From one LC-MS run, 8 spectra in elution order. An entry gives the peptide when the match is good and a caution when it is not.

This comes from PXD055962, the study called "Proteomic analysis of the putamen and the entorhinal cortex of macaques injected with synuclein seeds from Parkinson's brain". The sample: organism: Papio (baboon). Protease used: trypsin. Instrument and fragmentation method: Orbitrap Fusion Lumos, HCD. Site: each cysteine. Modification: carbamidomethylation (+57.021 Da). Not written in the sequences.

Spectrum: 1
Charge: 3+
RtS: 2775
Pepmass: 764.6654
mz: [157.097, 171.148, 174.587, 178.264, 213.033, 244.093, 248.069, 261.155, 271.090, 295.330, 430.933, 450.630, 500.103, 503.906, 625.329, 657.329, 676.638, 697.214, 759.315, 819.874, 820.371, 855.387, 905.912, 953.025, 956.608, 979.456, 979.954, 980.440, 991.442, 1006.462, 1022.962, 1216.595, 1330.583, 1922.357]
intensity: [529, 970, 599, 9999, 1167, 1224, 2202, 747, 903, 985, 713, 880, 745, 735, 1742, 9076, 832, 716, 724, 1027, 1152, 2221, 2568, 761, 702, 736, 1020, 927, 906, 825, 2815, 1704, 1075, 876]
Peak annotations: 261.155 (y2) | 819.874 (y14++) | 855.387 (y15++) | 905.912 (y16++) | 1022.962 (y18++) | 248.069 (b2) | 820.371 (y14++ M+1)
Sequences that fit:
1) SCSFTAACCSHFSSVLTQNK, fairly confident, 90%
PTMs: only the fixed ones | Precursor error: -1.1 ppm | Precursor neutral mass: 2290.974 Da

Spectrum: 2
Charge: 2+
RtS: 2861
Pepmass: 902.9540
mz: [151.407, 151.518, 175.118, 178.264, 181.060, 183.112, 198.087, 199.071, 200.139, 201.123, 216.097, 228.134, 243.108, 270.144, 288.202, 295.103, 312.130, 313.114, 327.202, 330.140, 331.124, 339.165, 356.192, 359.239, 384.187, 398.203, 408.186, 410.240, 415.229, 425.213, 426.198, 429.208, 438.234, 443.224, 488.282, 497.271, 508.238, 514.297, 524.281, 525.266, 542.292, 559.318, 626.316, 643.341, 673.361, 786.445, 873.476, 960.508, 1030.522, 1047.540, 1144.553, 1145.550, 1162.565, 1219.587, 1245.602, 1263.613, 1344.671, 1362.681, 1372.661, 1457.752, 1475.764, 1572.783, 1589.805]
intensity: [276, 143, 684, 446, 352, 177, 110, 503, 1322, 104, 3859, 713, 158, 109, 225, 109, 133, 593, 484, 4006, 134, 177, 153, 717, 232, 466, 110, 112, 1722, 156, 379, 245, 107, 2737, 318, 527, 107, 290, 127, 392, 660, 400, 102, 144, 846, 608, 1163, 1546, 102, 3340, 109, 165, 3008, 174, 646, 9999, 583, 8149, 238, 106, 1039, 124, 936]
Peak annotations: 175.118 (y1) | 288.202 (y2) | 359.239 (y3) | 488.282 (y4) | 559.318 (y5) | 673.361 (y6) | 786.445 (y7) | 873.476 (y8) | 960.508 (y9) | 1047.540 (y10) | 1162.565 (y11) | 1263.613 (y12) | 1362.681 (y13) | 1475.764 (y14) | 1589.805 (y15) | 216.097 (b2) | 330.140 (b3) | 443.224 (b4) | 542.292 (b5) | 643.341 (b6) | 1030.522 (y10-NH3) | 1144.553 (y11-H2O) | 1145.550 (y11-NH3) | 1245.602 (y12-H2O) | 1344.671 (y13-H2O) | 1457.752 (y14-H2O) | 1572.783 (y15-NH3) | 198.087 (b2-H2O) | 199.071 (b2-NH3) | 312.130 (b3-H2O) | 313.114 (b3-NH3) | 425.213 (b4-H2O) | 426.198 (b4-NH3) | 525.266 (b5-NH3) | 626.316 (b6-NH3) | 415.229 (a4) | 514.297 (a5) | 183.112 (internal-VT-H2O) | 200.139 (internal-NI-CO) | 201.123 (internal-VT) | 228.134 (internal-NI) | 243.108 (internal-QN) | 327.202 (internal-NIV) | 356.192 (internal-QNI)
Sequences that fit:
1) SQNIVTDSSSLNAEAIR, confident, 99%
PTMs: none | Precursor error: -1.6 ppm | Precursor neutral mass: 1803.893 Da

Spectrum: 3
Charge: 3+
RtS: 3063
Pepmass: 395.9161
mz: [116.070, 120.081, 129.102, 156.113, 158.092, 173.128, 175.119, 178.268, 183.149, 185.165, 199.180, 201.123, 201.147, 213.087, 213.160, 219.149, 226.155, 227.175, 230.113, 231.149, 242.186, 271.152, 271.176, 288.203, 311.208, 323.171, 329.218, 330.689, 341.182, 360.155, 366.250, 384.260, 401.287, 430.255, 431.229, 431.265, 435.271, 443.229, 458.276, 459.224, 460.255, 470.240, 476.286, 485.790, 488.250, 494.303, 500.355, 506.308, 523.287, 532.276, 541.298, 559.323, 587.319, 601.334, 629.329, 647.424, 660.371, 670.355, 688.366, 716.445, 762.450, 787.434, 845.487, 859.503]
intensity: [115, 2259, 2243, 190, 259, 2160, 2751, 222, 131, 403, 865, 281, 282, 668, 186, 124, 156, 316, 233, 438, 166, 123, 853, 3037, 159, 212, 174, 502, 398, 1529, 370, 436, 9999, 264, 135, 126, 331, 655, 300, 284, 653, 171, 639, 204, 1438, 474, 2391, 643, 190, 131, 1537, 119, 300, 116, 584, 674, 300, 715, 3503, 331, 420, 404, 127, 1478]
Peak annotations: 175.119 (y1) | 288.203 (y2) | 435.271 (y3) | 506.308 (y4) | 716.445 (y6) | 845.487 (y7) | 213.160 (b2) | 158.092 (y1-NH3) | 271.176 (y2-NH3) | 185.165 (a2) | 120.081 (Imm-F)
Sequences that fit:
1) VLKEPLAFLR, confident, 99%
PTMs: none | Precursor error: -1.4 ppm | Precursor neutral mass: 1184.726 Da

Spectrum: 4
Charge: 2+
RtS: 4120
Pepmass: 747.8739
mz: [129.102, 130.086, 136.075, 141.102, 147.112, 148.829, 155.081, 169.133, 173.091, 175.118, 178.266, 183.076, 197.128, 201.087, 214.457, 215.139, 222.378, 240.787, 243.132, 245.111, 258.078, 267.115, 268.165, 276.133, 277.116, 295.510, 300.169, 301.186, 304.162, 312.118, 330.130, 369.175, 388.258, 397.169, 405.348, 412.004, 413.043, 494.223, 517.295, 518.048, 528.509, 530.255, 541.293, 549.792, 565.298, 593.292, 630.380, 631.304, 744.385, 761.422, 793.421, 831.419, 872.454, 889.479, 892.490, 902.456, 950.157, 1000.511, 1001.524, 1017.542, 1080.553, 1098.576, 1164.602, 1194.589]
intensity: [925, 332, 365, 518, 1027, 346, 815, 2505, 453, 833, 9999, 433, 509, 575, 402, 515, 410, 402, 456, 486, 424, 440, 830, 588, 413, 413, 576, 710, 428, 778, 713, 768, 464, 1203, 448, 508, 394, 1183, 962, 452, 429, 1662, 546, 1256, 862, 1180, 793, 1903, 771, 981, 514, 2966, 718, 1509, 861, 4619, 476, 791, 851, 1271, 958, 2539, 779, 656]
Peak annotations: 175.118 (y1) | 304.162 (y2) | 530.255 (y4) | 631.304 (y5) | 744.385 (y6) | 831.419 (y7) | 902.456 (y8) | 1001.524 (y9) | 1098.576 (y10) | 549.792 (y10++) | 397.169 (b4) | 494.223 (b5) | 593.292 (b6) | 369.175 (a4) | 565.298 (a6) | 268.165 (internal-PVA)
Sequences that fit:
1) (-17.03)-QGDLPVASLTPEER, confident, 99%
PTMs: cyclisation to pyroglutamate on the N-terminus | Precursor error: -2.0 ppm | Precursor neutral mass: 1493.733 Da
Likely also present: EAEFQQMIEQLK, charge 2, m/z 747.37; its peaks: 147.112 (y1) | 201.087 (b2) | 330.130 (b3) | 517.295 (y4) | 630.380 (y5) | 761.422 (y6) | 889.479 (y7) | 1017.542 (y8) | 1164.602 (y9)

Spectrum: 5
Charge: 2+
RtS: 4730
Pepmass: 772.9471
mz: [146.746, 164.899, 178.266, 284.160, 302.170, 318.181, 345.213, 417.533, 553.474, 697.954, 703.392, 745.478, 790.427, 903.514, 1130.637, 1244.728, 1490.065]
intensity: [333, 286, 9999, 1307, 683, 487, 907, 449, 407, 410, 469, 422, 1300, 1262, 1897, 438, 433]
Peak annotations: 345.213 (y3) | 703.392 (y7) | 790.427 (y8) | 903.514 (y9) | 1130.637 (y11) | 302.170 (b3) | 284.160 (b3-H2O)
Sequences that fit:
1) STLLNILSGLSTPTK, fairly confident, 90%
PTMs: none | Precursor error: -1.6 ppm | Precursor neutral mass: 1543.880 Da

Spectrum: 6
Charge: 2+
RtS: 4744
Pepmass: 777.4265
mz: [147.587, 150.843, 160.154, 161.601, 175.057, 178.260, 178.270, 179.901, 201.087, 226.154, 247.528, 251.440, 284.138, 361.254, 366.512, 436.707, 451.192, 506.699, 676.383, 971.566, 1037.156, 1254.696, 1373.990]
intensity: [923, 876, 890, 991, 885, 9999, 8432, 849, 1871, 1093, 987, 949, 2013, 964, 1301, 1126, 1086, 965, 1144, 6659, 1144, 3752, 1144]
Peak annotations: 676.383 (y6) | 971.566 (y9) | 1254.696 (y11) | 201.087 (b2)
Sequences that fit:
1) AEVPWPVVVASPFR, fairly confident, 90%
PTMs: none | Precursor error: -1.1 ppm | Precursor neutral mass: 1552.838 Da

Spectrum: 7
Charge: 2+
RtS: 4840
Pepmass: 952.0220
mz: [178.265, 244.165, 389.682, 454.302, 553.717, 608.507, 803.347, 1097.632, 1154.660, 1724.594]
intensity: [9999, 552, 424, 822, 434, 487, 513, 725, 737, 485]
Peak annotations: 244.165 (y2) | 454.302 (y4) | 1097.632 (y10) | 1154.660 (y11)
Sequences that fit:
1) LFEM(+15.99)VLGPAVYNVPLPK, fairly confident, 90%
PTMs: oxidation on M4 | Precursor error: -1.6 ppm | Precursor neutral mass: 1902.029 Da

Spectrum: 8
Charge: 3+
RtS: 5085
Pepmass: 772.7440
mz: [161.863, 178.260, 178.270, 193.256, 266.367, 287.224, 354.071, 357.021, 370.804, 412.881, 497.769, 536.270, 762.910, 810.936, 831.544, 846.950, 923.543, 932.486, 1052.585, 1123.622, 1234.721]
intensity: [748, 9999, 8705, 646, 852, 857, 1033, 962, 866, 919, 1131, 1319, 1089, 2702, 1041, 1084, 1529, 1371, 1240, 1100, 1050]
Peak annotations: 923.543 (y8) | 1052.585 (y9) | 1123.622 (y10) | 810.936 (y15++) | 536.270 (b5-H2O)
Sequences that fit:
1) (-17.03)-QDLLTAAPASEIAEGLNLHTIR, tentative, 60%
2) something unlisted, tentative, 40%
Precursor neutral mass: 2315.210 Da